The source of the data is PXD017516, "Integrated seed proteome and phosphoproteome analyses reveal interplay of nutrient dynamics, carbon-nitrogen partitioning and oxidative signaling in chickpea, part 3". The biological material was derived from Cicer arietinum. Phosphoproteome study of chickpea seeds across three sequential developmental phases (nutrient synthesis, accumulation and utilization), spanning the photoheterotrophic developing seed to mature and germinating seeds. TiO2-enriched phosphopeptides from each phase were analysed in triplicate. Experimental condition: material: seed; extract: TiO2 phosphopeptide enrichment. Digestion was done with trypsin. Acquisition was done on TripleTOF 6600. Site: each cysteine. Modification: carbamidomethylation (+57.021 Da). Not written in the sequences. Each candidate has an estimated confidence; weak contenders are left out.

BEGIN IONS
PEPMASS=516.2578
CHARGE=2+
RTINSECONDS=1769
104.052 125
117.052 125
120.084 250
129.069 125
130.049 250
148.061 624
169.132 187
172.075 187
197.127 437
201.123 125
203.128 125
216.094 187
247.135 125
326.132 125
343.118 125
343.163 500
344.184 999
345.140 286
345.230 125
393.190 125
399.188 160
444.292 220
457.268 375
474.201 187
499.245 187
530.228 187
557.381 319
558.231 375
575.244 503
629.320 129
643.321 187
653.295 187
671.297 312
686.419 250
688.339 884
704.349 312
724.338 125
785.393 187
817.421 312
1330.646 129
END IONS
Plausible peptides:
1) TNEVMIPVE	confident
PTMs: none | Molecular formula: C44H74N10O16S | Calculated monoisotopic mass: 1030.5005 Da | Error: +0.5 ppm | Explained intensity: 60% | Bond coverage: 6 of 8 | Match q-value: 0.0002 | From protein: Heme-binding-like protein At3g10130, chloroplastic (LOC101489984, A0A1S2YLN3) | Protein positions: 240-248 | Organism: Cicer arietinum | Residues whose order the peaks leave open: T1-N2, V4-M5
Ions assigned:
- immonium M, 104.052
- y1-H2O+, 130.049
- y1+, 148.061
- internal PV-CO, 169.132
- internal PV, 197.127
- b2+, 216.094
- internal NEV, 343.163
- y3+, 344.184
- b3+, 345.140
- y4+, 457.268
- internal NEVM, 474.201
- b5-NH3+, 558.231
- b5+, 575.244
- b6-NH3+, 671.297
- b6+, 688.339
- b7+, 785.393